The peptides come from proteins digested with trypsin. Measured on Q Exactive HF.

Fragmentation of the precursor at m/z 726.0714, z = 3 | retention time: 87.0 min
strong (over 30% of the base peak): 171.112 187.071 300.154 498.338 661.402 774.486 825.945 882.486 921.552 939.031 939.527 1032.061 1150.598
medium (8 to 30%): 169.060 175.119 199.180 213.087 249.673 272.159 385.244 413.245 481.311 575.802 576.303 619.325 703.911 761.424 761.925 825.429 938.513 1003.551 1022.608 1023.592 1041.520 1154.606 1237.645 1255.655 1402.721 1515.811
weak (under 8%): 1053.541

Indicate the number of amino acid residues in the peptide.
Peptide length = 18 residues.

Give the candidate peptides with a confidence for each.
- LGEILEDRDLTFLYPLLR - 99%

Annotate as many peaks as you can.
175.119,y1
498.338,y4
249.673,y4++
661.402,y5
774.486,y6
921.552,y7
1022.608,y8
703.911,y11++
761.424,y12++
825.945,y13++
882.486,y14++
939.031,y15++
1003.551,y16++
1032.061,y17++
171.112,b2
300.154,b3
1041.520,b9
1154.606,b10
1255.655,b11
1402.721,b12
1515.811,b13
481.311,y4-NH3
1237.645,b11-H2O
619.325,b11-H2O++
272.159,a3
761.925,y12++ isotope
939.527,y15++ isotope
Probable second peptide in the scan: EGLPDLSSYLDKL (2+, m/z 725.38): b2 187.071, y7 825.429, y8 938.513, y9 1053.541, y10 1150.598